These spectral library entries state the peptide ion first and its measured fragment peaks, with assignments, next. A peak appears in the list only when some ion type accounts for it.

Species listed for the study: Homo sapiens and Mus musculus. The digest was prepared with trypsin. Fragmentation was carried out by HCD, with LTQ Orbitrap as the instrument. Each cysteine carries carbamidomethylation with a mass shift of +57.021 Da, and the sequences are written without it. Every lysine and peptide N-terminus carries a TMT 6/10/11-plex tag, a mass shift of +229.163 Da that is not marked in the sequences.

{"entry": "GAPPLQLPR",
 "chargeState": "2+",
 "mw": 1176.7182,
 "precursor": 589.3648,
 "mz": [175.118, 230.169, 255.144, 272.171, 287.191, 330.233, 358.228, 665.416, 793.475, 820.500],
 "ab": [26, 100, 27, 17, 14, 19, 37, 26, 23, 33],
 "assignment": ["y1", "intact tag", "y2-NH3", "y2", "b1", "a2", "b2", "b5", "b6", "y7"]}
Confidence in the match: 0.99

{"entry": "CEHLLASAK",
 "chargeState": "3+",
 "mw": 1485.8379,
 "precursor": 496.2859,
 "mz": [110.071, 199.180, 227.175, 230.170, 319.650, 328.656, 362.207, 376.277, 385.198, 390.202, 441.740, 447.315, 491.250, 516.336, 519.245, 534.347, 587.373, 605.384, 628.309, 656.304, 718.468, 741.394, 769.388, 831.552],
 "ab": [38, 5, 3, 21, 2, 100, 5, 24, 13, 17, 2, 19, 21, 2, 88, 44, 3, 58, 29, 95, 26, 2, 7, 2],
 "assignment": ["imm(H)", "internal-LL-CO", "internal-LL", "intact tag", "b3-H2O²⁺", "b3²⁺", "a1", "y1", "b4²⁺", "b1", "b5²⁺", "y2", "a2", "y3-H2O", "b2", "y3", "y4-H2O", "y4", "a3", "b3", "y5", "a4", "b4", "y6"]}
Confidence in the match: 0.99

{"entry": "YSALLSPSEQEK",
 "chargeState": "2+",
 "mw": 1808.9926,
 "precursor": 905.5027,
 "mz": [230.169, 365.238, 376.275, 393.233, 480.265, 505.318, 523.307, 551.302, 633.376, 636.390, 664.385, 762.417, 777.469, 846.489, 864.501, 946.502, 1033.533, 1146.618],
 "ab": [100, 11, 29, 18, 26, 8, 11, 44, 10, 11, 50, 5, 26, 6, 16, 34, 17, 8],
 "assignment": ["intact tag", "a1", "y1", "b1", "b2", "y2", "a3", "b3", "y3", "a4", "b4", "y4", "b5", "b6-H2O", "b6", "y6", "y7", "y8"]}
Confidence in the match: 0.99

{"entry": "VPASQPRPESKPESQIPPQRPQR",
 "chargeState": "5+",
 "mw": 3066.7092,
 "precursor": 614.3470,
 "mz": [175.118, 227.102, 230.170, 301.243, 329.238, 382.711, 400.229, 431.237, 439.750, 497.328, 545.989, 584.359, 603.837, 621.353, 650.365, 693.051, 701.719, 712.416, 716.883, 730.745, 764.413, 861.463, 878.492, 913.829],
 "ab": [33, 12, 81, 39, 72, 11, 24, 29, 35, 23, 26, 16, 18, 19, 18, 51, 37, 16, 20, 11, 41, 100, 32, 21],
 "assignment": ["y1", "internal-PE", "intact tag", "a1", "b1", "y6-NH3²⁺", "y3", "y7-NH3²⁺", "y7²⁺", "b3", "b11³⁺", "b4", "y10²⁺", "b13³⁺", "b14³⁺", "b15³⁺", "y16³⁺", "b5", "y12²⁺", "b16³⁺", "y6-NH3", "y7-NH3", "y7", "y22³⁺"]}
Confidence in the match: 0.99

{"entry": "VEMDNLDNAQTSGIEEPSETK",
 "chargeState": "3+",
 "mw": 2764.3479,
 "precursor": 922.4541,
 "mz": [230.076, 230.170, 301.243, 329.238, 376.275, 458.280, 477.323, 589.320, 606.364, 693.396, 704.346, 790.395, 790.448, 818.389, 901.479, 903.479, 919.490, 931.473, 1046.499, 1048.533, 1160.541, 1231.578],
 "ab": [10, 90, 8, 19, 41, 37, 39, 23, 17, 26, 69, 9, 100, 91, 11, 13, 15, 26, 66, 21, 34, 24],
 "assignment": ["internal-DN", "intact tag", "a1", "b1", "y1", "b2", "y2", "b3", "y3", "y4", "b4", "a5", "y5", "b5", "y6-H2O", "a6", "y6", "b6", "b7", "y7", "b8", "b9"]}
Confidence in the match: 0.99